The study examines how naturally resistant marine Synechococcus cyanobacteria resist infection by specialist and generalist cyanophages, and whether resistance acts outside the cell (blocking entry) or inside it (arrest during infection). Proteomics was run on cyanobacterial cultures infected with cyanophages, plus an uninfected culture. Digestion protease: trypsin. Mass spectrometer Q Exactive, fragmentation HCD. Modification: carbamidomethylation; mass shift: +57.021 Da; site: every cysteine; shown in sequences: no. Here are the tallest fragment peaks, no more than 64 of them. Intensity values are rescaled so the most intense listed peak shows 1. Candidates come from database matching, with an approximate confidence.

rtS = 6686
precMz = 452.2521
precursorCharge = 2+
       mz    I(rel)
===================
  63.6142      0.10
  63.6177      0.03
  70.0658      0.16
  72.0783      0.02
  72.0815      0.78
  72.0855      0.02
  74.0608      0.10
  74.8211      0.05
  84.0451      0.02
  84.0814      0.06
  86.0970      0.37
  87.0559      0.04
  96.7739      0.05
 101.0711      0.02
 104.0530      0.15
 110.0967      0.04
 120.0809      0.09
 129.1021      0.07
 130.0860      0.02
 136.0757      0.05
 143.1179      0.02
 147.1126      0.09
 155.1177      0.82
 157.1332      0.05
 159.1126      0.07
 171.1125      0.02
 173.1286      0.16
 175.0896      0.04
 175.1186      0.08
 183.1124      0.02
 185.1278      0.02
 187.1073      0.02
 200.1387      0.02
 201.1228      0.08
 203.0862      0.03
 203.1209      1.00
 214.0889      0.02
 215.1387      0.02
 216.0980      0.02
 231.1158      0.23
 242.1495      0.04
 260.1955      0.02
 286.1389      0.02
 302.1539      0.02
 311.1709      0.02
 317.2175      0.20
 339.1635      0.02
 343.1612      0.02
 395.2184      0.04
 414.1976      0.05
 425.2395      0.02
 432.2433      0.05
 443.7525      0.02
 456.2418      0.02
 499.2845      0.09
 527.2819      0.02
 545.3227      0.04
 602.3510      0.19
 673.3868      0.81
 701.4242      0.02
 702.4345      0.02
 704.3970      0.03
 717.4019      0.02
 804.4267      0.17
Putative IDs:
- VMAGLDGIK (confident)
PTMs: none; Formula: C39H70N10O12S; Calculated monoisotopic mass: 902.4895 Da; Share of listed intensity explained: 64%; Bonds covered: 8 of 8; Measured neutral mass: 902.490 Da; Termini: one end was not made by the enzyme
Matched peaks:
imm(V): 72.0815
imm(K-NH3): 84.0814
imm(L/I): 86.0970
imm(M): 104.0530
y1-H2O+: 129.1021
y1-NH3+: 130.0860
internal-GL-CO: 143.1179
y1+: 147.1126
internal-GL: 171.1125
internal-MA-CO: 175.0896
internal-MA: 203.0862
a2+: 203.1209
b2+: 231.1158
internal-AGL: 242.1495
y2+: 260.1955
internal-GLD: 286.1389
b3+: 302.1539
y3+: 317.2175
internal-GLDG: 343.1612
y4+: 432.2433
y5+: 545.3227
y6+: 602.3510
y7+: 673.3868
y8+: 804.4267